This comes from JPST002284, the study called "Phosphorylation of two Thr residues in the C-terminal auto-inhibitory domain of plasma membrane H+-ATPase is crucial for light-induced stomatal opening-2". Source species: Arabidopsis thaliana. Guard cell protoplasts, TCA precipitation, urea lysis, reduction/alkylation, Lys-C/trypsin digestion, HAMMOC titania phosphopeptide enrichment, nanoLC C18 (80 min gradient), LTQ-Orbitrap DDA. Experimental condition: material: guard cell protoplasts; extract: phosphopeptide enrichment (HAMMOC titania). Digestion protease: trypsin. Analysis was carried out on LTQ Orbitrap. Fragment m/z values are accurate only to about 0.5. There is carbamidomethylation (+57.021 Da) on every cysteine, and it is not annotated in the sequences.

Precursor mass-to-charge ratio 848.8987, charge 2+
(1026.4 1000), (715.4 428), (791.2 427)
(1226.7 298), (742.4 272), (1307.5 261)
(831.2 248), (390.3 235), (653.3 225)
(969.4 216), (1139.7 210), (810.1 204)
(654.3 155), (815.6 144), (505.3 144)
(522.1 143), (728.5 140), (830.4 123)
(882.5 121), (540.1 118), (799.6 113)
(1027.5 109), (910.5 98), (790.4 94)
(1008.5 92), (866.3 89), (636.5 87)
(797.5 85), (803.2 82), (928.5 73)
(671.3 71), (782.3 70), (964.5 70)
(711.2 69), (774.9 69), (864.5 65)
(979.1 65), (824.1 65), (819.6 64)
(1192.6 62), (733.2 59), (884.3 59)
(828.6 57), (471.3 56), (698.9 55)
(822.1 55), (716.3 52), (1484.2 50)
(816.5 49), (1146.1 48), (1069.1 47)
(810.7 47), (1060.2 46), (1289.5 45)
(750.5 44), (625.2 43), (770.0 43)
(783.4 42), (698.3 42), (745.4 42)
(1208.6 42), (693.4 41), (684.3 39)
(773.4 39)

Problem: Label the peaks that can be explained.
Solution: 390.3: y3, 471.3: b5, 505.3: y4, 653.3: b7-H2O, 671.3: b7, 693.4: y14-H3PO4^2, 698.9: y13^2, 715.4: y6, 716.3: y6+i, 728.5: b8, 742.4: y14^2, 797.5: b9-H2O, 815.6: b9, 816.5: b9+i, 864.5: y7-H2O, 882.5: y7, 928.5: y9-H3PO4, 964.5: b10-H2O, 969.4: y8, 1008.5: y9-H2O, 1026.4: y9, 1027.5: y9+i, 1139.7: y10, 1192.6: b12, 1208.6: y11-H2O, 1226.7: y11, 1307.5: b13

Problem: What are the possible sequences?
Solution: {"NVSGLSIGSS(+79.97)PLDSQR": "almost certain"}

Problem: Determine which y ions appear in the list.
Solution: y3, y4, y6, y7, y8, y9, y10, y11, y13 and y14.

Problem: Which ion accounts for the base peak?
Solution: The peak at m/z 1026.4 is assigned to y9, which represents the last 9 residues (GSSPLDSQR), charge 1+.